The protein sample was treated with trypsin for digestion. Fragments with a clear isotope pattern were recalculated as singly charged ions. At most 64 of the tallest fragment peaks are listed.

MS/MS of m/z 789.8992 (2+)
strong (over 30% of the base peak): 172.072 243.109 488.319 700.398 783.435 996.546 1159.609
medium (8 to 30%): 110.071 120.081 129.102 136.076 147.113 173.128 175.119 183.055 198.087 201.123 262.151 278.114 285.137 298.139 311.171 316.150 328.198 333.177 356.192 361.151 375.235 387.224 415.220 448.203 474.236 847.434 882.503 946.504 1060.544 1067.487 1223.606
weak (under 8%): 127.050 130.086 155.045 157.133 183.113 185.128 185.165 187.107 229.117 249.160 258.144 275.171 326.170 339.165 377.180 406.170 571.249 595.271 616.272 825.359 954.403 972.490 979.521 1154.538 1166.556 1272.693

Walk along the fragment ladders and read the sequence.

A precursor at m/z 789.8992 with charge 2+ means a neutral mass of 1577.784 Da.

y ions in order from the C-terminus, measured from water plus a proton (19.018):
y1 175.119: +156.101 = R
y2 262.151: +87.032 = S
y3 375.235: +113.084 = L/I
y4 488.319: +113.084 = L/I
y6 700.398: +212.079 = a gap that may be D + P (this step gives no order)
y7 847.434: +147.036 = M(+15.99)
y8 946.504: +99.070 = V
y9 1060.544: +114.040 = N
y10 1223.606: +163.062 = Y
Remaining mass between the last y ion and MH+: 355.19 = a gap, left open

b ladder, starting at 1.007 for a proton, read from the N-terminus:
b2 172.072: +171.065 = a gap that may be G + N (this step gives no order)
b3 243.109: +71.037 = A
b4 356.192: +113.083 = L/I

From these steps alone: <gap 171.065>ALYNVM[+15.9949]<gap 212.079>LLSR. L is written for L/I.

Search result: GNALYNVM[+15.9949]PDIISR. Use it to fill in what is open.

GN accounts for the 171.065 gap (calc. 171.064).
PD accounts for the 212.079 gap (calc. 212.080).
The whole peptide comes to 1577.787 Da, against 1577.784 measured.

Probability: 99%
Fragment ions:
243.109: b3
700.398: y6
172.072: b2
1159.609: y10-CH4SO
996.546: y9-CH4SO
488.319: y4
783.435: y7-CH4SO
847.434: y7
136.076: imm. Y
882.503: y8-CH4SO
1060.544: y9
175.119: y1
1223.606: y10
946.504: y8
262.151: y2
375.235: y3
415.220: y7-H2O++
361.151: internal NVM[+15.9949]
278.114: internal YN
201.123: internal IS
356.192: b4
328.198: a4
173.128: internal IS-CO
157.133: internal AL-CO
155.045: b2-NH3
339.165: b4-NH3
326.170: internal PDI
1272.693: y11-CH4SO
377.180: internal YNV
185.128: internal AL
616.272: b6-NH3
183.113: internal IS-H2O
229.117: internal DI